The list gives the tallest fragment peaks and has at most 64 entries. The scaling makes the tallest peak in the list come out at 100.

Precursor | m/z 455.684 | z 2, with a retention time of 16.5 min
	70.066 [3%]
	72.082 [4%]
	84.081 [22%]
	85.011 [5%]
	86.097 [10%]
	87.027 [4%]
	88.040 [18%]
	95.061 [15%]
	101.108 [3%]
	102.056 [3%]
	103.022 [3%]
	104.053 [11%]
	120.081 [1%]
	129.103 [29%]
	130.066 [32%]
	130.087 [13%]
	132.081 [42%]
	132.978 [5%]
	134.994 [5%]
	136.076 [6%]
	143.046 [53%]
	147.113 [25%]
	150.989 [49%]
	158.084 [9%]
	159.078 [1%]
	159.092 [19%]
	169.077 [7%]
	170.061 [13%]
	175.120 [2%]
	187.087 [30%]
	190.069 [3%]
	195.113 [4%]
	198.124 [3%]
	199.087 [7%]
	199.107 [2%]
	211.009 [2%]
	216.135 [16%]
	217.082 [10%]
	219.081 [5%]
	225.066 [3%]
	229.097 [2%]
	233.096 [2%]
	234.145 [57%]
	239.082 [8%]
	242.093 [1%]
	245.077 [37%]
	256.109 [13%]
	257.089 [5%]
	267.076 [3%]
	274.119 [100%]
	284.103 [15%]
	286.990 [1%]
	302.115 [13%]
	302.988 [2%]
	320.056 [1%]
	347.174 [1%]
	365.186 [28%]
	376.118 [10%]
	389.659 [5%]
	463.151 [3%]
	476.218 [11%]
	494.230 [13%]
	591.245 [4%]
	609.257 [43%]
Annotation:
  147.11 y_1+ +K
  234.15 y_2+ +S
  365.19 y_3+ +M
  494.23 y_4+ +E
  609.26 y_5+ +D
  302.12 b_2+ +DW
  129.10 y_1-H2O+
  130.09 y_1-NH3+
  216.14 y_2-H2O+
  347.17 y_3-H2O+
  476.22 y_4-H2O+
  591.25 y_5-H2O+
  389.66 y_6-NH3++
  284.10 b_2-H2O+
  88.04 a_1+
  274.12 a_2+
  217.08 int DE-CO
  219.08 int MS
  245.08 int DE
  376.12 int DEM
  463.15 int DEMS
  84.08 imm K-NH3
  101.11 imm K
  102.06 imm E
  104.05 imm M
  159.09 imm W
Candidate: DWDEMSK 0.99
Intensity explained: 59%
Bond coverage: 5 of 6
Precursor neutral mass: 909.353 Da
Stretches of unproven order: D1-W2

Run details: Enzyme: trypsin. Instrument used: Q Exactive HF. Fragmentation used: HCD.